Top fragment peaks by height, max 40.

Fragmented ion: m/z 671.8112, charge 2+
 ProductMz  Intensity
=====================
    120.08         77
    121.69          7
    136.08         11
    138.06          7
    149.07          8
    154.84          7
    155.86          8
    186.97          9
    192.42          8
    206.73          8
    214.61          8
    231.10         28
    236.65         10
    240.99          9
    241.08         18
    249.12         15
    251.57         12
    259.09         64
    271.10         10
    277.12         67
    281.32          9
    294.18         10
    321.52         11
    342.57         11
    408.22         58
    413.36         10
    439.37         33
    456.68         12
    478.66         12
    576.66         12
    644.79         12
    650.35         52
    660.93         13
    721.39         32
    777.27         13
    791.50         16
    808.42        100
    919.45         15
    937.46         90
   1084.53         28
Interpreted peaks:
* 294.18 = y2
* 408.22 = y3
* 650.35 = y5
* 721.39 = y6
* 808.42 = y7
* 937.46 = y8
* 1084.53 = y9
* 259.09 = b2
* 919.45 = y8-H2O
* 241.08 = b2-H2O
* 231.10 = a2
* 249.12 = int. EF-CO
* 277.12 = int. EF
* 120.08 = Imm-F
Best candidate: EEFESALENFK
Match probability: 0.99
Competing matches: none
Chemical formula: C60H87N13O22
Precursor mass error: -0.8 ppm
Explained intensity: 70%
Backbone bonds with an ion: 7 of 10
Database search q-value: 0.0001
Order taken from the database: L7-E8, F10-K11

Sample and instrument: The sample was taken from Arabidopsis thaliana. Sample details: strain: Col-0; extract: anti-YFP co-immunoprecipitate. The enzyme used for digestion was trypsin. These spectra were measured on Q Exactive. Note that fragments of known charge are reported as if singly charged.